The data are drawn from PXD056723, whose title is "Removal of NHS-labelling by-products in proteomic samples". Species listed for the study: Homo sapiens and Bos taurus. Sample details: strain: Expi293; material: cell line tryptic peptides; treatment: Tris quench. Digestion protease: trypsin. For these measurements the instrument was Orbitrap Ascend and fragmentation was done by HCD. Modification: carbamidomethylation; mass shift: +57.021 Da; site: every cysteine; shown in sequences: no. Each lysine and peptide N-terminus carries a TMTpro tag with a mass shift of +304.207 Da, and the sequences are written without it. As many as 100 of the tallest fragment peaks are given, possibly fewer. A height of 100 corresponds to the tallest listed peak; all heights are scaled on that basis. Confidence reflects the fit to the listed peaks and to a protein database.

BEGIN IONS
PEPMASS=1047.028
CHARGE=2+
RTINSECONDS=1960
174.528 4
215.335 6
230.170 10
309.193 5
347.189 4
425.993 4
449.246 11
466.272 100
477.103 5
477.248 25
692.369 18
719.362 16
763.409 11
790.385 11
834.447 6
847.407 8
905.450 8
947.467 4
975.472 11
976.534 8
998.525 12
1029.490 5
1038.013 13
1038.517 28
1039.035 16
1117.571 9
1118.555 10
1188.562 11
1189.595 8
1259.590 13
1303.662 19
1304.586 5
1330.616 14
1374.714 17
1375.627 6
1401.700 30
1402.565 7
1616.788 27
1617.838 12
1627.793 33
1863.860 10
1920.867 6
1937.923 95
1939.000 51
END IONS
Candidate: GDNQAGGAAAAAAAPEPPPR (very high, 99%)
Modifications: only the fixed ones | Explained intensity: 51% | Backbone bonds with an ion: 10 of 19 | Protein's organism: Homo sapiens
What each peak is: y4-NH3 (449.246) | y4 (466.272) | y6 (692.369) | b4 (719.362) | y7 (763.409) | y8 (834.447) | b6 (847.407) | b8 (975.472) | y10 (976.534) | b9-NH3 (1029.490) | p-H2O++ (1038.013) | p-NH3++ (1038.517) | b10 (1117.571) | y15 (1303.662) | y16 (1374.714) | b14 (1401.700) | y18 (1616.788) | b16 (1627.793)